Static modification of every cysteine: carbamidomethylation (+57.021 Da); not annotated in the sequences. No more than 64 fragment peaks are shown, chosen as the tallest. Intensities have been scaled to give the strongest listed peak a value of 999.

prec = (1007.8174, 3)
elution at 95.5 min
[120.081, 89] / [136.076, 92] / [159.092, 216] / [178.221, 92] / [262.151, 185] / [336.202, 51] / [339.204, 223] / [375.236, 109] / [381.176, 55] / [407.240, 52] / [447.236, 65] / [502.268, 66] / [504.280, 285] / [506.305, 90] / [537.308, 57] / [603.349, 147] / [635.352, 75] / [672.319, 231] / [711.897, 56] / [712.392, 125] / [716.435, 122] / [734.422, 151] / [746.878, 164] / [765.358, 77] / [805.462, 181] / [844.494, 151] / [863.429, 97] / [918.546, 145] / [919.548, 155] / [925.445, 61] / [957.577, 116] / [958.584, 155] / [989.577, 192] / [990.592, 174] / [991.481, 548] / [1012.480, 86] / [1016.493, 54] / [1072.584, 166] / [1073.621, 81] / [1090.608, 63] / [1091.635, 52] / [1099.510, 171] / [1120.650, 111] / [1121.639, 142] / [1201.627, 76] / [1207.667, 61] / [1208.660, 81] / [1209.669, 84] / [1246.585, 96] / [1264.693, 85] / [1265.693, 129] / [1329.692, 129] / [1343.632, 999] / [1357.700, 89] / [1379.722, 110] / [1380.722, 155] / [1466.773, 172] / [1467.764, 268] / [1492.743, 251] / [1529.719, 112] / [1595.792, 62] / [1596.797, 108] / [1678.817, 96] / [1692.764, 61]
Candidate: APPADPNSLQPLQYWPFSSSDLYNWK - fairly high
Modified residues: none
Elemental formula: C142H197N33O41
Precursor mass error: -1.4 ppm
Share of listed intensity explained: 43%
Bond coverage: 11 of 25
Source protein: LOC72520 protein (LOC72520, Q811J2)
Location: 262-287
Precursor neutral mass: 3020.430 Da
Cleavage: one end was not made by the enzyme
Peak annotations: 120.081 imm. F | 136.076 imm. Y | 159.092 imm. W | 339.204 internal LQP | 381.176 internal PPAD | 447.236 y3 | 502.268 internal PLQY | 672.319 y11++ | 765.358 y12++ | 863.429 b9 | 925.445 y7 | 991.481 b10 | 1012.480 y8 | 1099.510 y9 | 1201.627 b12 | 1246.585 y10 | 1329.692 b13 | 1343.632 y11 | 1492.743 b14 | 1529.719 y12 | 1678.817 b15 | 1692.764 y13

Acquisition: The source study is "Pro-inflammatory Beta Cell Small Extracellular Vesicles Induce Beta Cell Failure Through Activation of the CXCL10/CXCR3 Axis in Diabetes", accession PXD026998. Sample source (organism): Mus musculus. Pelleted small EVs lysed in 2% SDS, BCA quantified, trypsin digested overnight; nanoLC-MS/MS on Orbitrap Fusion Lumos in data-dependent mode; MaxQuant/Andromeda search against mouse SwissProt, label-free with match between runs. Conditions of this sample: strain: MIN6; material: small extracellular vesicles from beta cells. Digestion enzyme: trypsin. The peptide ions were fragmented by HCD; the mass spectrometer was Orbitrap Fusion Lumos.